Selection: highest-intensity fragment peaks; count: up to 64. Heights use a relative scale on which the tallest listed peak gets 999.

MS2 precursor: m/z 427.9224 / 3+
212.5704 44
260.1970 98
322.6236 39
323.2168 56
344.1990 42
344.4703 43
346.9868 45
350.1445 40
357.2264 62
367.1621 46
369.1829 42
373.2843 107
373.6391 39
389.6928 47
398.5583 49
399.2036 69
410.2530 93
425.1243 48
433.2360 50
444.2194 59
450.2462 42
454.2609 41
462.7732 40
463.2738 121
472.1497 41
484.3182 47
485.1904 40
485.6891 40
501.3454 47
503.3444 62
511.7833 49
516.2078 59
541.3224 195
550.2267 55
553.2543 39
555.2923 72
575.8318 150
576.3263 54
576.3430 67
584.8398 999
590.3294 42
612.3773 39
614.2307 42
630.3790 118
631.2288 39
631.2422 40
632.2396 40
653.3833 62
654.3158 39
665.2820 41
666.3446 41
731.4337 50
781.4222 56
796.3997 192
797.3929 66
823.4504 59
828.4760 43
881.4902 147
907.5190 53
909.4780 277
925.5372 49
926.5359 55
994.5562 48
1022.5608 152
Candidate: LSRPPTEQLLK - 0.99
Chemical formula: C57H100N16O17
Monoisotopic mass: 1280.7452 Da
Mass error: +0.1 ppm
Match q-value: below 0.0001
Source protein: Misshapen-like kinase 1 (MINK1, Q8N4C8)
Location: 275-285
Species: Homo sapiens
Peptide ends: one end was not made by the enzyme
Order not fixed by the main ion series: L10-K11
Matched peaks:
- 260.20: y2
- 357.23: b3
- 373.28: y3
- 454.26: y8-H2O(2+)
- 463.27: y8(2+)
- 484.32: y4-NH3
- 501.35: y4
- 511.78: b9(2+)
- 541.32: y9(2+)
- 575.83: y10-H2O(2+)
- 576.33: y10-NH3(2+)
- 584.84: y10(2+)
- 612.38: y5-H2O
- 630.38: y5
- 666.34: internal PPTEQL
- 731.43: y6
- 781.42: b7
- 828.48: y7
- 881.49: a8
- 907.52: y8-H2O
- 909.48: b8
- 925.54: y8
- 926.54: y8+i
- 1022.56: b9

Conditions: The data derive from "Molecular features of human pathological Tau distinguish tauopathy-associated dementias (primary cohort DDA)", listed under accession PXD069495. The sample material stems from Homo sapiens. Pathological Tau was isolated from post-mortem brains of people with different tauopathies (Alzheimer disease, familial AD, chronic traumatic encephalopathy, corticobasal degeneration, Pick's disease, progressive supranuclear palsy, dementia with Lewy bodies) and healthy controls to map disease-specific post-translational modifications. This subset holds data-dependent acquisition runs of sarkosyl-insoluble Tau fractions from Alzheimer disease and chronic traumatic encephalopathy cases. The sample: material: cerebral cortex; clinical group: chronic traumatic encephalopathy; extract: sarkosyl-insoluble fraction. The proteins had been digested by trypsin. The mass spectrometer used for acquisition was timsTOF Pro.